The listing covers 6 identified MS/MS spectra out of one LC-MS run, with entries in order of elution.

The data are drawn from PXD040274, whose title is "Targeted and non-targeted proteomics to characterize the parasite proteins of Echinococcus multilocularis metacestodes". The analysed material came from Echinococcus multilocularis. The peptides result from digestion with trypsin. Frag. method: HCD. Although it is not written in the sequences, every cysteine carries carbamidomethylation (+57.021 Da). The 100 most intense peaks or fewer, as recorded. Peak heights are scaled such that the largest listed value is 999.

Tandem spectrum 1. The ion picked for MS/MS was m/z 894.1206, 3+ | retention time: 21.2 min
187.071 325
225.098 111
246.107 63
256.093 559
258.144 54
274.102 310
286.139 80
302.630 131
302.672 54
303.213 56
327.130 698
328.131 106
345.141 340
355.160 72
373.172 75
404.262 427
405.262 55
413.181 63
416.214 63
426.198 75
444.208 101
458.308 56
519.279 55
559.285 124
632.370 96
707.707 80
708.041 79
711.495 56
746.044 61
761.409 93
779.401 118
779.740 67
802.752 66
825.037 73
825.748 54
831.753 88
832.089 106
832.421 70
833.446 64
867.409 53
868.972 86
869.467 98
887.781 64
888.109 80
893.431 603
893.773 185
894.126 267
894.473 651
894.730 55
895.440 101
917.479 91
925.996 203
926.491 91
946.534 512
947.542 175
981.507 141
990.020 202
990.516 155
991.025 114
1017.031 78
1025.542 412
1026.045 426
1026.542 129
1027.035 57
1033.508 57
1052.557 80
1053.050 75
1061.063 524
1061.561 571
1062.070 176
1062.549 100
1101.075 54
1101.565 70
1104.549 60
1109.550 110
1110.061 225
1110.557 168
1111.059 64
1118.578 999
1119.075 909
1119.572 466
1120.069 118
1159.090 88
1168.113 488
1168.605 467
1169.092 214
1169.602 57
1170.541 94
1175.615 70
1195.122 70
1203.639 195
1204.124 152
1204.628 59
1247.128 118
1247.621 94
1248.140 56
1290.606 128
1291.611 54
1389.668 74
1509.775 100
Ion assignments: 303.213 y2; 404.262 y3; 519.279 y4; 632.370 y5; 761.409 y6; 946.534 y8; 1509.775 y13; 833.446 y14^2+; 868.972 y15^2+; 925.996 y16^2+; 990.020 y17^2+; 1025.542 y18^2+; 1061.063 y19^2+; 1118.578 y20^2+; 1168.113 y21^2+; 1203.639 y22^2+; 802.752 y22^3+; 1247.128 y23^2+; 187.071 b2; 274.102 b3; 345.141 b4; 444.208 b5; 1170.541 b12; 867.409 b17^2+; 917.479 y16-17^2+; 981.507 y17-17^2+; 1017.031 y18-17^2+; 1052.557 y19-17^2+; 1109.550 y20-18^2+; 1110.061 y20-17^2+; 1159.090 y21-18^2+; 1195.122 y22-17^2+; 256.093 b3-18; 327.130 b4-18; 426.198 b5-18; 246.107 a3; 416.214 a5; 887.781 p-18^3+; 258.144 int(KE); 286.139 int(AVD); 373.172 int(SAVD); 328.131 b4-18 isotope; 405.262 y3 isotope; 869.467 y15^2+ isotope; 888.109 p-18^3+ isotope; 926.491 y16^2+ isotope; 947.542 y8 isotope; 990.516 y17^2+ isotope; 991.025 y17^2+ 2nd isotope; 1026.045 y18^2+ isotope; 1026.542 y18^2+ 2nd isotope; 1027.035 y18^2+ 3rd isotope; 1053.050 y19-17^2+ isotope; 1061.561 y19^2+ isotope; 1062.070 y19^2+ 2nd isotope; 1110.557 y20-17^2+ isotope; 1111.059 y20-17^2+ 2nd isotope; 1119.075 y20^2+ isotope; 1119.572 y20^2+ 2nd isotope; 1120.069 y20^2+ 3rd isotope; 1168.605 y21^2+ isotope; 1247.621 y23^2+ isotope
Candidate sequences:
#1 DASAVDAAQNARPHTLDGKEIDTKR via the M+1 peak (99%)
PTMs: none
Monoisotopic mass: 2678.3372 Da
Species: Echinococcus multilocularis
Stretches of unproven order: D1-A2, P13-D17, G18-K19, K24-R25

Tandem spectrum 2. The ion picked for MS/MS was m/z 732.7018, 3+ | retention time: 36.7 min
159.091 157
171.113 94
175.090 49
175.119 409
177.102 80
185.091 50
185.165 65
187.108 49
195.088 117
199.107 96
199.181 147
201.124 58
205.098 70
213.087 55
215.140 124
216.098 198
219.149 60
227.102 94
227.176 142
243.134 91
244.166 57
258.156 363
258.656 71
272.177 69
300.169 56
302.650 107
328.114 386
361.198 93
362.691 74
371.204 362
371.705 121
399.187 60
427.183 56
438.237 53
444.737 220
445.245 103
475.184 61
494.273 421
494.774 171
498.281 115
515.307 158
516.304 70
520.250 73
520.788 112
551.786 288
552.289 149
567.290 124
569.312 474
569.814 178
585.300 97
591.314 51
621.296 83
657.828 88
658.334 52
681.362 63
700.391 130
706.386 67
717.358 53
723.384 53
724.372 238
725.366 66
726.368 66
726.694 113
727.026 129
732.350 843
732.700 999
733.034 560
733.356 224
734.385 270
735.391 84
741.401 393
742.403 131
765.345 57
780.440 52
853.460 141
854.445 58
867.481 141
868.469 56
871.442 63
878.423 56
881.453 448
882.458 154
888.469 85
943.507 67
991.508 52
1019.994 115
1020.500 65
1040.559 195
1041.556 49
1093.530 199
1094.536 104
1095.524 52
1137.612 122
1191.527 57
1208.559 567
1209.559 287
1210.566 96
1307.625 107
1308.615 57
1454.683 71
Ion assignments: 175.119 y1; 515.307 y4; 258.156 y4^2+; 741.401 y6; 371.204 y6^2+; 888.469 y7; 444.737 y7^2+; 494.273 y8^2+; 551.786 y9^2+; 657.828 y11^2+; 1019.994 y17^2+; 520.250 b4; 621.296 b5; 734.385 b6; 881.453 b7; 1093.530 b9; 1208.559 b10; 1307.625 b11; 1454.683 b12; 498.281 y4-17; 723.384 y6-18; 724.372 y6-17; 362.691 y6-17^2+; 871.442 y7-17; 717.358 b6-17; 1191.527 b10-17; 706.386 a6; 853.460 a7; 726.368 p-18^3+; 726.694 p-17^3+; 185.091 int(PS); 199.107 int(PE-28); 213.087 int(PD); 215.140 int(TL); 227.102 int(PE); 328.114 int(PDD); 427.183 int(PDDV); 475.184 int(FPDD); 567.290 int(PEPSR); 258.656 y4^2+ isotope; 371.705 y6^2+ isotope; 494.774 y8^2+ isotope; 552.289 y9^2+ isotope; 658.334 y11^2+ isotope; 727.026 p-17^3+ isotope; 735.391 b6 isotope; 742.403 y6 isotope; 882.458 b7 isotope; 1020.500 y17^2+ isotope; 1094.536 b9 isotope; 1209.559 b10 isotope; 1210.566 b10 2nd isotope
Candidate sequences:
#1 RSFETLFPDDVFPEPSRR via the M+1 peak (99%)
PTMs: none
Monoisotopic mass: 2194.0807 Da
Species: Echinococcus multilocularis
Stretches of unproven order: S2-E4, P8-D9, P13-E14, P15-R17

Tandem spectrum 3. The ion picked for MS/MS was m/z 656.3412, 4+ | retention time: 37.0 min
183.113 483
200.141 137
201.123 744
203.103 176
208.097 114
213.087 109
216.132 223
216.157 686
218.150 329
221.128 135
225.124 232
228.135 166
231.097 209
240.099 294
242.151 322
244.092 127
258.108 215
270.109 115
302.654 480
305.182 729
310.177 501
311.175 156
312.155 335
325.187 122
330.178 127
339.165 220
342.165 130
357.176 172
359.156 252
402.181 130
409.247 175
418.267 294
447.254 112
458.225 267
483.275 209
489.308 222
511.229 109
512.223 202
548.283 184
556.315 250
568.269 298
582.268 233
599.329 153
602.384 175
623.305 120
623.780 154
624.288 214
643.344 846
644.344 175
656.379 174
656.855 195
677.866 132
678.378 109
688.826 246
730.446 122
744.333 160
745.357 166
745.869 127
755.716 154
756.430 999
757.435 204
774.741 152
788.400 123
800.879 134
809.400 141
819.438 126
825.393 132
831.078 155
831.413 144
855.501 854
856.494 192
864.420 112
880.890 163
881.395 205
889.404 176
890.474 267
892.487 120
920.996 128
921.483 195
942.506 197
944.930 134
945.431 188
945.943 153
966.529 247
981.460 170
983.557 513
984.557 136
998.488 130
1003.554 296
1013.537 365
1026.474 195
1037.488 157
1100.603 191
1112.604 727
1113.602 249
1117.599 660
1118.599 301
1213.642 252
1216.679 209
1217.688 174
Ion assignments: 218.150 y2; 305.182 y3; 418.267 y4; 489.308 y5; 602.384 y6; 730.446 y7; 890.474 y8; 1003.554 y9; 1117.599 y10; 1216.679 y11; 920.996 y16^2+; 242.151 b2; 357.176 b3; 458.225 b4; 809.400 b14^2+; 200.141 y2-18; 201.123 y2-17; 225.124 b2-17; 339.165 b3-18; 800.879 b14-17^2+; 402.181 int(LCQ); 1118.599 y10 isotope; 1217.688 y11 isotope
Candidate sequences:
#1 IQDTANHLTCLHVNLCQLALSAK via the M+2 peak (99%)
PTMs: only the fixed ones
Monoisotopic mass: 2619.3261 Da
Species: Echinococcus multilocularis
Stretches of unproven order: I1-Q2, A5-H7, L8-H12, A22-K23

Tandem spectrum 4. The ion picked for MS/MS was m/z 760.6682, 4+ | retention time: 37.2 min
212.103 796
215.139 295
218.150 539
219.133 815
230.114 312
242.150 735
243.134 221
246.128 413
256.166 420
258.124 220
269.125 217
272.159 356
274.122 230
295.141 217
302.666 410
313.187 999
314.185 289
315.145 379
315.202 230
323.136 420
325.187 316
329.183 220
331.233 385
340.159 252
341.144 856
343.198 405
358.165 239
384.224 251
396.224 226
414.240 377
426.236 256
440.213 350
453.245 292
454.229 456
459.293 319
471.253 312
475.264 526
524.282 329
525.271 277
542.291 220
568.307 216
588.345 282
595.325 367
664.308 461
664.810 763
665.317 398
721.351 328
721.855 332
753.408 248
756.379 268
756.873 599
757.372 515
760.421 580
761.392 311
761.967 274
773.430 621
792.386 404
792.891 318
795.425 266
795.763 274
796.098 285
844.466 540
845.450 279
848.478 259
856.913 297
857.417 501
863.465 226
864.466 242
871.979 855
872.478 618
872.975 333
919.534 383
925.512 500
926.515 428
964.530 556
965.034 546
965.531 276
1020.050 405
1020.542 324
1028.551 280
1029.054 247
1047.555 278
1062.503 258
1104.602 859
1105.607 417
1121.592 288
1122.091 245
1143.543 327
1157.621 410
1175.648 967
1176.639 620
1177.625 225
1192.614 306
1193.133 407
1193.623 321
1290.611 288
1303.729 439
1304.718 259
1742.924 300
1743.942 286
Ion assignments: 218.150 y2; 331.233 y3; 459.293 y4; 848.478 y7; 919.534 y8; 1104.602 y10; 1175.648 y11; 1303.729 y12; 1742.924 y16; 871.979 y16^2+; 964.530 y18^2+; 1028.551 y19^2+; 1121.592 y20^2+; 1192.614 y22^2+; 795.425 y22^3+; 313.187 b3; 384.224 b4; 471.253 b5; 542.291 b6; 1157.621 y11-18; 863.465 y16-17^2+; 1020.050 y19-17^2+; 453.245 b5-18; 454.229 b5-17; 524.282 b6-18; 525.271 b6-17; 212.103 int(ASA-18); 230.114 int(ASA); 256.166 int(AIA); 272.159 int(SAI); 323.136 int(PEN-18); 341.144 int(PEN); 343.198 int(ASAI); 440.213 int(PENV); 568.307 int(PENVK); 795.763 y22^3+ isotope; 796.098 y22^3+ 2nd isotope; 872.478 y16^2+ isotope; 872.975 y16^2+ 2nd isotope; 965.034 y18^2+ isotope; 965.531 y18^2+ 2nd isotope; 1029.054 y19^2+ isotope; 1105.607 y10 isotope; 1122.091 y20^2+ isotope; 1743.942 y16 isotope
Candidate sequences:
#1 ALQASAIAAWQGKPENVKAGQAEFLQLAK via the M+1 peak (99%)
PTMs: none
Monoisotopic mass: 3037.6349 Da
Stretches of unproven order: A1-Q3, G12-K13, P14-V17, G20-Q21, E23-L25, A28-K29

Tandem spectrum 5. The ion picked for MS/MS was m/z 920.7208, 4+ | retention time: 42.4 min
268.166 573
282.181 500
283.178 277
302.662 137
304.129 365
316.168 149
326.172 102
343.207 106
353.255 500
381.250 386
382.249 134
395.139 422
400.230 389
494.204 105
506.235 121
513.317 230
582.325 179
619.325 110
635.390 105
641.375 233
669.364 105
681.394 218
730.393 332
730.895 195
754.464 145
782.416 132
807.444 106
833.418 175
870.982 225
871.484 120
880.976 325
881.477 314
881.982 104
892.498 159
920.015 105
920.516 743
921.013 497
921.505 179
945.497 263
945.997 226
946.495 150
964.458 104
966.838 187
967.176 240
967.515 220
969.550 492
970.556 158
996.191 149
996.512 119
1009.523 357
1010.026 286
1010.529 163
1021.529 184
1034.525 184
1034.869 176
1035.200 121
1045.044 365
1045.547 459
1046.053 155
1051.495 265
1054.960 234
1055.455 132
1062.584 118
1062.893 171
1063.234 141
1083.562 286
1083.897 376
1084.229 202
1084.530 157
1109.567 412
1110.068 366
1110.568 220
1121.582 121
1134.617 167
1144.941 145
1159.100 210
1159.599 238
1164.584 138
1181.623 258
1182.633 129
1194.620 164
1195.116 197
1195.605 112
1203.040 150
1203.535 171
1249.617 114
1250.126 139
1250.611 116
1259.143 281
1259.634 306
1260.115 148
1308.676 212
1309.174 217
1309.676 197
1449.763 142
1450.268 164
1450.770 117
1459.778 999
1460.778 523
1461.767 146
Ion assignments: 343.207 y3; 400.230 y4; 513.317 y5; 641.375 y6; 754.464 y7; 969.550 y10; 1181.623 y12; 807.444 y15^2+; 880.976 y16^2+; 945.497 y17^2+; 1009.523 y18^2+; 1045.044 y19^2+; 1109.567 y20^2+; 1159.100 y21^2+; 1194.620 y22^2+; 1259.143 y23^2+; 1308.676 y24^2+; 1449.763 y27^2+; 966.838 y27^3+; 395.139 b3; 494.204 b4; 1249.617 b22^2+; 833.418 b22^3+; 1164.584 y12-17; 1250.611 y23-17^2+; 268.166 int(IGP); 283.178 int(PGK); 326.172 int(LPD); 582.325 int(PGKVEA); 881.477 y16^2+ isotope; 881.982 y16^2+ 2nd isotope; 945.997 y17^2+ isotope; 946.495 y17^2+ 2nd isotope; 967.176 y27^3+ isotope; 967.515 y27^3+ 2nd isotope; 970.556 y10 isotope; 1010.026 y18^2+ isotope; 1010.529 y18^2+ 2nd isotope; 1045.547 y19^2+ isotope; 1046.053 y19^2+ 2nd isotope; 1110.068 y20^2+ isotope; 1110.568 y20^2+ 2nd isotope; 1159.599 y21^2+ isotope; 1182.633 y12 isotope; 1195.116 y22^2+ isotope; 1250.126 b22^2+ isotope; 1259.634 y23^2+ isotope; 1309.174 y24^2+ isotope; 1309.676 y24^2+ 2nd isotope; 1450.268 y27^2+ isotope; 1450.770 y27^2+ 2nd isotope
Candidate sequences:
#1 SCFVSLSPGKVEAVEAQEFYRLPDGSALQIGPAR via the M+1 peak (99%)
PTMs: only the fixed ones
Monoisotopic mass: 3677.8512 Da
Species: Echinococcus multilocularis
Stretches of unproven order: S1-F3, S5-S7, P8-K10, Y20-L22, P23-D24, G25-A27, P32-R34

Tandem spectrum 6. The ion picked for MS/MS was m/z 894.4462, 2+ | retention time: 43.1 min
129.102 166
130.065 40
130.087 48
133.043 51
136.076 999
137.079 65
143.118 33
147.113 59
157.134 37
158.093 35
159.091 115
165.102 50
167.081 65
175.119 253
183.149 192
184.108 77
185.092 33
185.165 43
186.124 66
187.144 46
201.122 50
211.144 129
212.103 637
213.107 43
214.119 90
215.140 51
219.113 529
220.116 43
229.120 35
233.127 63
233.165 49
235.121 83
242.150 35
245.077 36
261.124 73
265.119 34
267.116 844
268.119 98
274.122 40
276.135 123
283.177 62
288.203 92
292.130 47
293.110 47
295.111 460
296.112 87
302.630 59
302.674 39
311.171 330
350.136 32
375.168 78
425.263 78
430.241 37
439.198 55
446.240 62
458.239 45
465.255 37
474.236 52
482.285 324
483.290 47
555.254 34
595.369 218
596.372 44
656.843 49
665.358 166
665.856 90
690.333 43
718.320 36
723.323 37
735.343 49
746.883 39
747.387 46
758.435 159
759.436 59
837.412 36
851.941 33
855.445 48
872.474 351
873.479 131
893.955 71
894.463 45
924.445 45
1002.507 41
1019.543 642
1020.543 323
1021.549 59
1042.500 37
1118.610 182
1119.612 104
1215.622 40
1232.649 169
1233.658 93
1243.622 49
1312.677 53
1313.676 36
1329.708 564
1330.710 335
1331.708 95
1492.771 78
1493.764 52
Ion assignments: 175.119 y1; 288.203 y2; 425.263 y3; 482.285 y4; 595.369 y5; 758.435 y6; 872.474 y7; 1019.543 y8; 1118.610 y9; 1232.649 y10; 1329.708 y11; 665.358 y11^2+; 1492.771 y12; 746.883 y12^2+; 295.111 b2; 158.093 y1-17; 465.255 y4-17; 855.445 y7-17; 1002.507 y8-17; 1215.622 y10-17; 1312.677 y11-17; 656.843 y11-17^2+; 267.116 a2; 184.108 int(PN-28); 186.124 int(NV-28); 212.103 int(PN); 214.119 int(NV); 233.127 int(YP-28); 261.124 int(YP); 311.171 int(PNV); 375.168 int(YPN); 458.239 int(PNVF); 474.236 int(YPNV); 735.343 int(PNVFNY); 136.076 Y immonium; 137.079 Y immonium isotope; 213.107 int(PN) isotope; 268.119 a2 isotope; 296.112 b2 isotope; 483.290 y4 isotope; 596.372 y5 isotope; 665.856 y11^2+ isotope; 747.387 y12^2+ isotope; 759.436 y6 isotope; 873.479 y7 isotope; 1020.543 y8 isotope; 1021.549 y8 2nd isotope; 1119.612 y9 isotope; 1233.658 y10 isotope; 1313.676 y11-17 isotope; 1330.710 y11 isotope; 1331.708 y11 2nd isotope; 1493.764 y12 isotope
Candidate sequences:
#1 YMYPNVFNYIGHLR via the M+1 peak (99%)
PTMs: none
Monoisotopic mass: 1785.8661 Da
Species: Echinococcus multilocularis
Stretches of unproven order: Y1-M2